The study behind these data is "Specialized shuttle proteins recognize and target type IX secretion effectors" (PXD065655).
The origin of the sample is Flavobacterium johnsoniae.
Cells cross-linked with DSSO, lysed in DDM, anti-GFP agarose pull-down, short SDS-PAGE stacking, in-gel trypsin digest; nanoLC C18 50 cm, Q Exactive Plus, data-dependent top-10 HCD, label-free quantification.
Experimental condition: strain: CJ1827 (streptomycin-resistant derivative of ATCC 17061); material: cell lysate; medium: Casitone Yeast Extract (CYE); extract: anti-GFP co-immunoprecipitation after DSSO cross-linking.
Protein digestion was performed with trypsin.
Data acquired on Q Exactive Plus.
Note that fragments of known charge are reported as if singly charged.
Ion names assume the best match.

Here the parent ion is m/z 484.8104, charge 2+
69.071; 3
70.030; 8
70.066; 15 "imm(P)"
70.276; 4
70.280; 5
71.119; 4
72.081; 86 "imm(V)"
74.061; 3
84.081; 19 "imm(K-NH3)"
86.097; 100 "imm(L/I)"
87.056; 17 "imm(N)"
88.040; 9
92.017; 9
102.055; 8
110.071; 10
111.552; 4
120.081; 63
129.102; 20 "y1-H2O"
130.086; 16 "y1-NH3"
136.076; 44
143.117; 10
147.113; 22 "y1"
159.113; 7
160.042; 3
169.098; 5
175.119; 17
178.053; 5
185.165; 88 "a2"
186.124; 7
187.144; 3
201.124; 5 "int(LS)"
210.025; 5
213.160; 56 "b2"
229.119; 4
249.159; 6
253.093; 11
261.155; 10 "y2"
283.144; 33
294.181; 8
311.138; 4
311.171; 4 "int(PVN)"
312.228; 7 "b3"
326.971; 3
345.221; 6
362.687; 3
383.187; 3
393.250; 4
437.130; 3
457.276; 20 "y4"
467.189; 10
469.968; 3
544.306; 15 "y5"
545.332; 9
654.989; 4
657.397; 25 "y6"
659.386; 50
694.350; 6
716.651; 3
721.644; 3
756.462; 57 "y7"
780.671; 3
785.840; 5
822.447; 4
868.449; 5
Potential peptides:
1. VIVLSPVNK - 99%
Modified residues: none
Elemental formula: C45H81N11O12
Precursor mass error: -0.4 ppm
Intensity explained: 57%
Bonds covered: 6 of 8
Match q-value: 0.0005
Taxon: Flavobacterium johnsoniae
Measured neutral mass: 967.606 Da